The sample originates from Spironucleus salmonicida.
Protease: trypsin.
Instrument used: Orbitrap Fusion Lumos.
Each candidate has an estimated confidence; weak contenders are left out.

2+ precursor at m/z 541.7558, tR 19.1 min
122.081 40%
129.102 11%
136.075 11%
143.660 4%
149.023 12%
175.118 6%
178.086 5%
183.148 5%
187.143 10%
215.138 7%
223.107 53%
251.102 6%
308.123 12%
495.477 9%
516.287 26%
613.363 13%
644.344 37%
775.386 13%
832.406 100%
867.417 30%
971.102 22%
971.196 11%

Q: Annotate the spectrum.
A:
175.118	y1+ +R
516.287	y4+ +LNN
644.344	y5+ +Q
775.386	y6+ +M
832.406	y7+ +G
251.102	b2+ +SY
308.123	b3+ +G
223.107	a2+
136.075	immonium Y

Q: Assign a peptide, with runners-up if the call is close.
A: {"SYGMQLNNR": 0.99}

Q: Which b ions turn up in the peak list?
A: b2 and b3.